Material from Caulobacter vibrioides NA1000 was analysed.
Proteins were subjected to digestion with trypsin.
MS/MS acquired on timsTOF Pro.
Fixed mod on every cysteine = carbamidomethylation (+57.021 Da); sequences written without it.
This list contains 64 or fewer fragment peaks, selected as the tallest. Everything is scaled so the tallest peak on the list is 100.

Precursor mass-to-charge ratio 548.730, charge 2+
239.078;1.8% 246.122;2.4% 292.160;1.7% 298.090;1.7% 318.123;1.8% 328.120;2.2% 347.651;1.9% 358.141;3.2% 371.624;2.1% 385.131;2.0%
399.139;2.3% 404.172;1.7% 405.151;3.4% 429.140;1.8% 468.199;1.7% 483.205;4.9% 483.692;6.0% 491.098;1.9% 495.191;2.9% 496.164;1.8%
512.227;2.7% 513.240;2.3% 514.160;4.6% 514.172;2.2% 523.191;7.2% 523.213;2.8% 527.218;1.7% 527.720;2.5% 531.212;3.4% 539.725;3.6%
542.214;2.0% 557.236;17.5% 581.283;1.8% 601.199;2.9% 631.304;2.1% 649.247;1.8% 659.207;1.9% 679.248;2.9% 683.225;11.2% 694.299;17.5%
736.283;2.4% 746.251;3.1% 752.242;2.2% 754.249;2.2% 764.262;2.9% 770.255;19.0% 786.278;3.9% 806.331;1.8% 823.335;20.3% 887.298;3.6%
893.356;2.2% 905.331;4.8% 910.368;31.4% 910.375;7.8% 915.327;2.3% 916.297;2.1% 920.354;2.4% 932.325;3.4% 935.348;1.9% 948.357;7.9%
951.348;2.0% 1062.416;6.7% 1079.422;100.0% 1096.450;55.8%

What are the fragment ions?
a2 246.12 | y5²⁺ 347.65 | parent-H2O²⁺ 539.73 | y4 557.24 | y5 694.30 | y6 823.34 | y7 910.38 | b7-H2O 932.33 | parent 1096.45

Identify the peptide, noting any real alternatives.
WSEHCSYK, 0.99

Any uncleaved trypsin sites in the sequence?
Zero.

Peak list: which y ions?
y4, y5, y6 and y7.